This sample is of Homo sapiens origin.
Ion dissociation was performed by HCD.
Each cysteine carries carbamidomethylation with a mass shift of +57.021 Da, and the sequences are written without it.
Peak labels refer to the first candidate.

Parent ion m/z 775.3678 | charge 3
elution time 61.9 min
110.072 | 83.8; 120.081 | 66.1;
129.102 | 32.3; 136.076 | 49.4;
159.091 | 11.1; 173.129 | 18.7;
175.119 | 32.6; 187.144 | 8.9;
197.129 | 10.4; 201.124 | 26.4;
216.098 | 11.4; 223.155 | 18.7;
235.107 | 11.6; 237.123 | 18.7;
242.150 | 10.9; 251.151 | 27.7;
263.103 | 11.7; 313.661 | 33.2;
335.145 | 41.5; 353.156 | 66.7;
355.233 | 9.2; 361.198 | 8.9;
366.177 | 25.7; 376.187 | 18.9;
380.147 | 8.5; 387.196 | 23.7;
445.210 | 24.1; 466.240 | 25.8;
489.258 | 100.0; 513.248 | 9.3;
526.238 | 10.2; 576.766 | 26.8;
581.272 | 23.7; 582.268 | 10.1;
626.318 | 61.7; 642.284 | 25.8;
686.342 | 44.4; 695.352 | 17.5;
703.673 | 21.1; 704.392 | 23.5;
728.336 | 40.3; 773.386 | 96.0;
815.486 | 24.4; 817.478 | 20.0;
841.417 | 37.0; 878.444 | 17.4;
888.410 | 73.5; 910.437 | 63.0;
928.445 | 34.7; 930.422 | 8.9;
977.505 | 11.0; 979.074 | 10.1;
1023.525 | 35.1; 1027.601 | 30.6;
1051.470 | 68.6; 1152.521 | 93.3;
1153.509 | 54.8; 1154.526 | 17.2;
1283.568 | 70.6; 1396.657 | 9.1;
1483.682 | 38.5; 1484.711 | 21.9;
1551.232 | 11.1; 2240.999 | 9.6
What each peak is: 175.119 is y1 +R | 361.198 is y2 +W | 489.258 is y4 +GA | 626.318 is y5 +H | 313.661 is y5^2 | 773.386 is y6 +F | 387.196 is y6^2 | 888.410 is y7 +D | 1051.470 is y8 +Y | 526.238 is y8^2 | 1152.521 is y9 +T | 576.766 is y9^2 | 1283.568 is y10 +M | 642.284 is y10^2 | 1396.657 is y11 +I | 1483.682 is y12 +S | 703.673 is y17^3 | 216.098 is b2 +SQ | 353.156 is b3 +H | 466.240 is b4 +L | 581.272 is b5 +D | 728.336 is b6 +F | 841.417 is b7 +I | 928.445 is b8 +S | 335.145 is b3-H2O | 910.437 is b8-H2O | 1023.525 is b9-H2O | 173.129 is int(IS-CO) | 201.124 is int(IS) | 223.155 is int(HL-CO) | 235.107 is int(DF-CO) | 251.151 is int(HL) | 263.103 is int(DF) | 366.177 is int(HLD) | 376.187 is int(LDF) | 380.147 is int(TYD) | 513.248 is int(HLDF) | 110.072 is imm. H | 120.081 is imm. F | 136.076 is imm. Y | 159.091 is imm. W
Leading candidate: SQHLDFISIMTYDFHGAWR (prob. 0.99)
Molecular formula: C107H150N28O29S; Intensity explained: 78%; Taxon: Homo sapiens; Stretches of unproven order: S1-Q2, G16-A17